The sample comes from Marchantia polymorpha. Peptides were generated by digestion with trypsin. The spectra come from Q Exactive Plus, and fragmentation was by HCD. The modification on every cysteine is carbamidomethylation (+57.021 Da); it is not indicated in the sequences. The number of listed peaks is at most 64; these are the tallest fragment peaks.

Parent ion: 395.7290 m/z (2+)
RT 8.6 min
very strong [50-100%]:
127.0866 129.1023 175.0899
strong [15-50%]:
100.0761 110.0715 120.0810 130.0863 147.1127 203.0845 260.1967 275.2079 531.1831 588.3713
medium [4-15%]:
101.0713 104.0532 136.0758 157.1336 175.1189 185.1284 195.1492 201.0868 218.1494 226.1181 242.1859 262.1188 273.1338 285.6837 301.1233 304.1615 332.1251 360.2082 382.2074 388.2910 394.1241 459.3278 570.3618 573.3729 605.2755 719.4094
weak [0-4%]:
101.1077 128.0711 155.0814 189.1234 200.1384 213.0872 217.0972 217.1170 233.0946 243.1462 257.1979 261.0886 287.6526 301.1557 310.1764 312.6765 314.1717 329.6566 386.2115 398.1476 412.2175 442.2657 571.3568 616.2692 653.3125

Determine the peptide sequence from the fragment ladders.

Converting the precursor at m/z 395.7290 (2+) to neutral mass gives 789.443 Da.

y ions in order from the C-terminus, measured from water plus a proton (19.018):
y1 147.1127: +128.0949 = K
y2 275.2079: +128.0952 = K
y3 388.2910: +113.0831 = L/I
y4 459.3278: +71.0368 = A
y5 588.3713: +129.0435 = E
y6 719.4094: +131.0381 = M
What remains between the final y ion and the whole peptide (MH+)? 71.04 = A

b series, read from the N-terminus, starting from a proton (1.007):
b2 203.0845: +202.0772 = possibly A + M, or D + S, or T + T
b3 332.1251: +129.0406 = E

Peptide matched to the spectrum: AMEAIKK, computed mass 789.442 Da. Caveat: nothing in these steps tells L from I.

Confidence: almost certain, 99%
Explained peaks:
y1: 147.1127
y2: 275.2079
y3: 388.2910
y4: 459.3278
y5: 588.3713
y6: 719.4094
y6(2+): 360.2082
b2: 203.0845
b3: 332.1251
y1-H2O: 129.1023
y1-NH3: 130.0863
y2-H2O: 257.1979
y5-H2O: 570.3618
y5-H2O(2+): 285.6837
a2: 175.0899
internal-EAI: 314.1717
internal-EAIK: 442.2657
immonium K: 101.1077
immonium M: 104.0532